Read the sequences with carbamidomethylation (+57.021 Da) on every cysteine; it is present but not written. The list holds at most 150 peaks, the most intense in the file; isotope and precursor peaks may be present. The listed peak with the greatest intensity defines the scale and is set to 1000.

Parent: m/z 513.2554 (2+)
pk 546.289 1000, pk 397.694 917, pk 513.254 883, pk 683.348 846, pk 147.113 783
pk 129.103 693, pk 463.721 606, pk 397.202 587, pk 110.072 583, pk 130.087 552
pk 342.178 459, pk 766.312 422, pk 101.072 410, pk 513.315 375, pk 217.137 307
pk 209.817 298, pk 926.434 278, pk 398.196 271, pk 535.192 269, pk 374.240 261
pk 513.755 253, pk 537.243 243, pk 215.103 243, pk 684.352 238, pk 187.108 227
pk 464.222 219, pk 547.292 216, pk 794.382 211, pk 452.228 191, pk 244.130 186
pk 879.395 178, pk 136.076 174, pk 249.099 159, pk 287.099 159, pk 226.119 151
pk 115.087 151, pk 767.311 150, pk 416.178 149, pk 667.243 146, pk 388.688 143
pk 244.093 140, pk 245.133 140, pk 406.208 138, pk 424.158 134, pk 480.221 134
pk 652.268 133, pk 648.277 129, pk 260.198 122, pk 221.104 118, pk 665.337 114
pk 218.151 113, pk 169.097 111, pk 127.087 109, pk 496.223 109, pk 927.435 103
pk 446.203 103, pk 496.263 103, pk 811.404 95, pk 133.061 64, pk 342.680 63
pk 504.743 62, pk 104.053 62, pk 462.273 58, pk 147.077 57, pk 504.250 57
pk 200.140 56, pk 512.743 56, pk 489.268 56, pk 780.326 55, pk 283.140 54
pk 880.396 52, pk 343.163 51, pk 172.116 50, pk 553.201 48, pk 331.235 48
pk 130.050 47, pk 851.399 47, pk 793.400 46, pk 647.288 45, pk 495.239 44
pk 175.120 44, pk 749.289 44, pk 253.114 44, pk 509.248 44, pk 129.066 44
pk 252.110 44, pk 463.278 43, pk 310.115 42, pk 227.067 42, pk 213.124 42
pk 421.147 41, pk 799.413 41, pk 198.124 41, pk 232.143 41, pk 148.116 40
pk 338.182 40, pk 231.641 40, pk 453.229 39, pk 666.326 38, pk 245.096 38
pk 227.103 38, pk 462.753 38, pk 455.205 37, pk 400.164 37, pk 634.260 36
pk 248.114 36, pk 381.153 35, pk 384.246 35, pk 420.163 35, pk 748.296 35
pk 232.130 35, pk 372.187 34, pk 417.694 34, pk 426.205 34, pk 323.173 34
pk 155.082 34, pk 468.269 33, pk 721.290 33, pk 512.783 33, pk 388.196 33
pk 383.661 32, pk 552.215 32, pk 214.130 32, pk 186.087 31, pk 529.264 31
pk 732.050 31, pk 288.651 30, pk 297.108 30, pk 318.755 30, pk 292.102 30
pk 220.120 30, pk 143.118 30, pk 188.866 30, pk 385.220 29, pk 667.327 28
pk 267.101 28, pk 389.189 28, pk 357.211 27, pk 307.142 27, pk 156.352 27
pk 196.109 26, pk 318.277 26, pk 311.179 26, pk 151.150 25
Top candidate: VDQHGDNLK
Assignment confidence: secure, 99%
Alternative assignments: nothing close
Backbone bonds with an ion: 8 of 8 | Source protein: Keratin, type II cytoskeletal 4 (KRT4, P19013) | Location: 341-349 | Species: Homo sapiens
Peak annotations: immonium Q = 101.072; immonium H = 110.072; y1-H2O = 129.103; y1-NH3 = 130.087; y1 = 147.113; y1 M+1 = 148.116; a2 = 187.108; b2 = 215.103; int DQ = 244.093; int DQ M+1 = 245.096; y2 = 260.198; int GDN = 287.099; int HGD = 310.115; y6(2+) = 342.178; y6(2+) M+1 = 342.680; b3 = 343.163; y3-NH3 = 357.211; y3 = 374.240; int DQH = 381.153; b7(2+) = 383.661; y7-H2O(2+) = 397.202; y7-NH3(2+) = 397.694; y7-NH3(2+) M+1 = 398.196; y7(2+) = 406.208; int HGDN = 424.158; a4 = 452.228; a4 M+1 = 453.229; y8-NH3(2+) = 455.205; y8(2+) = 463.721; y8(2+) M+1 = 464.222; b4 = 480.221; y4 = 489.268; parent-H2O(2+) = 504.250; parent-NH3(2+) = 504.743; a5 = 509.248; parent(2+) = 513.254; parent(2+) M+1 = 513.755; y5-NH3 = 529.264; b5 = 537.243; y5 = 546.289; y5 M+1 = 547.292; b6-H2O = 634.260; b6 = 652.268; y6-H2O = 665.337; y6-NH3 = 666.326; y6-NH3 M+1 = 667.327; y6 = 683.348; y6 M+1 = 684.352; b7-H2O = 748.296; b7-NH3 = 749.289; b7 = 766.312; b7 M+1 = 767.311; y7-H2O = 793.400; y7-NH3 = 794.382; y7 = 811.404; a8 = 851.399; b8 = 879.395; b8 M+1 = 880.396; y8 = 926.434; y8 M+1 = 927.435

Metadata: Sample origin: Homo sapiens. These are HCD spectra.